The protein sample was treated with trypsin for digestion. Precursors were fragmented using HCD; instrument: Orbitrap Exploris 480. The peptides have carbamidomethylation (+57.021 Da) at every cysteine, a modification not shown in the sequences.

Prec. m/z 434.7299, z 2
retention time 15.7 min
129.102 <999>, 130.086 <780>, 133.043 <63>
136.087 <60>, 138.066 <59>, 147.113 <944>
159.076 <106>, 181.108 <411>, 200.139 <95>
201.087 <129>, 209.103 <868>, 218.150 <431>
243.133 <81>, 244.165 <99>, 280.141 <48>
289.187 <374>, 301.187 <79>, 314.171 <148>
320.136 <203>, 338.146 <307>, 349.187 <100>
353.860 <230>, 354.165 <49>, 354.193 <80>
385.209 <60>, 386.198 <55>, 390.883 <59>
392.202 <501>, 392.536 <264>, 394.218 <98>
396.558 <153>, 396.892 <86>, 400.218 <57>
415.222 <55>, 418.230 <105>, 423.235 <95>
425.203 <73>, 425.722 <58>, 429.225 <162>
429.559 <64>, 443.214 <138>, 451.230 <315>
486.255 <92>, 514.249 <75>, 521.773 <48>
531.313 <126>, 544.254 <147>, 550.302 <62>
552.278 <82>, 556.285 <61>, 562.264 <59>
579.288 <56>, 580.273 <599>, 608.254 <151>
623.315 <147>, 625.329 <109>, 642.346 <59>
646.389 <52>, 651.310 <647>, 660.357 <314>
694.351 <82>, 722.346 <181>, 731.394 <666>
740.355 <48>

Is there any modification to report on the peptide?
No.

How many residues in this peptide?
Peptide length = 8 residues.

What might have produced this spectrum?
HAELEAAK 0.99

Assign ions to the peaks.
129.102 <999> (y1-18), 130.086 <780> (y1-17), 133.043 <63> (?)
136.087 <60> (?), 138.066 <59> (?), 147.113 <944> (y1)
159.076 <106> (?), 181.108 <411> (a2), 200.139 <95> (y2-18)
201.087 <129> (AE internal), 209.103 <868> (b2), 218.150 <431> (y2)
243.133 <81> (EL internal), 244.165 <99> (?), 280.141 <48> (?)
289.187 <374> (y3), 301.187 <79> (?), 314.171 <148> (AEL internal)
320.136 <203> (b3-18), 338.146 <307> (b3), 349.187 <100> (?)
353.860 <230> (?), 354.165 <49> (?), 354.193 <80> (?)
385.209 <60> (LEAA internal), 386.198 <55> (?), 390.883 <59> (?)
392.202 <501> (?), 392.536 <264> (?), 394.218 <98> (?)
396.558 <153> (?), 396.892 <86> (?), 400.218 <57> (y4-18)
415.222 <55> (?), 418.230 <105> (y4), 423.235 <95> (a4)
425.203 <73> (?), 425.722 <58> (p-18^2), 429.225 <162> (?)
429.559 <64> (?), 443.214 <138> (AELE internal), 451.230 <315> (b4)
486.255 <92> (?), 514.249 <75> (?), 521.773 <48> (?)
531.313 <126> (y5), 544.254 <147> (?), 550.302 <62> (?)
552.278 <82> (a5), 556.285 <61> (?), 562.264 <59> (b5-18)
579.288 <56> (?), 580.273 <599> (b5), 608.254 <151> (?)
623.315 <147> (a6), 625.329 <109> (?), 642.346 <59> (y6-18)
646.389 <52> (?), 651.310 <647> (b6), 660.357 <314> (y6)
694.351 <82> (a7), 722.346 <181> (b7), 731.394 <666> (y7)
740.355 <48> (?)

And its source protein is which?
PHD finger protein 14 isoform X1 (LOC113500783, A0A7E5WAL0), residues 904 to 911.

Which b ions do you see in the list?
b2, b3, b4, b5, b6 and b7.

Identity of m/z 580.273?
m/z 580.273 is b5: the first 5 residues (HAELE), charge 1+.

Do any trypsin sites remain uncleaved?
Zero.